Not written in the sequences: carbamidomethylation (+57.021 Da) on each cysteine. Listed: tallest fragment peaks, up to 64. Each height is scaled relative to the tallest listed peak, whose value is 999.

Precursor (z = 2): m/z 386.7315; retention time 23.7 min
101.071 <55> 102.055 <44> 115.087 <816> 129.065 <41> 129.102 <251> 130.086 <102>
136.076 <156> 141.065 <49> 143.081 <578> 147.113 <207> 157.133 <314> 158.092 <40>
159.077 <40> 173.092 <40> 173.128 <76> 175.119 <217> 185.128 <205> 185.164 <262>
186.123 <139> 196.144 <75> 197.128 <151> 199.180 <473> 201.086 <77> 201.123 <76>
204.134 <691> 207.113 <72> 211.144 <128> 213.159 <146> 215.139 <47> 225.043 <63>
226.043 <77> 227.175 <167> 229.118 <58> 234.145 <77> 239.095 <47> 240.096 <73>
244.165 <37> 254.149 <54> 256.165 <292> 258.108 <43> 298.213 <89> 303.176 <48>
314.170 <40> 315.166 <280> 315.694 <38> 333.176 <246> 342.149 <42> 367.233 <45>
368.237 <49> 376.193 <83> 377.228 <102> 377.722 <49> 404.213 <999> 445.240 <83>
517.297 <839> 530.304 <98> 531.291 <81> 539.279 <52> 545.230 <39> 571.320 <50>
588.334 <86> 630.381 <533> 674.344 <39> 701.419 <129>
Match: AALIAEGK
Confidence in the match: high, 99%
Modifications: none; Formula: C34H61N9O11; Intensity explained: 73%; Bond coverage: 7 of 7; From protein: glucose-1-phosphate adenylyltransferase (AXG93_4080s1120, A0A176VWH1); Location: 514-521; Protein's organism: Marchantia polymorpha; Residues the ladder does not order: none
Ion assignments: 404.213 y4; 517.297 y5; 115.087 a2; 204.134 y2; 143.081 b2; 630.381 y6; 199.180 internal-LI-CO; 157.133 internal-AL-CO; 256.165 b3; 315.166 y3-H2O; 129.102 y1-H2O; 333.176 y3; 147.113 y1; 185.128 internal-AL; 227.175 internal-LI; 186.123 y2-H2O; 701.419 y7; 130.086 y1-NH3; 298.213 internal-ALI; 201.086 internal-AE; 240.096 internal-AEG-H2O; 377.722 precursor-H2O²⁺; 102.055 immonium E; 258.108 internal-AEG; 314.170 internal-IAE; 173.092 internal-AE-CO; 315.694 y6²⁺

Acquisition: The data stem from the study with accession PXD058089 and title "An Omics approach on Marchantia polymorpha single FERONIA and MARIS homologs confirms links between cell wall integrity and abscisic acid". Source species: Marchantia polymorpha. Sample conditions: run type: fraction series; material: thallus with rhizoids; pooled conditions: Tak-1, Tak-2, Mpfer-1, Mpmri-1; extract: strong cation exchange fractionation; fraction: SCX fraction 5. The protease used was trypsin. MS instrument: Q Exactive Plus | fragmentation: HCD.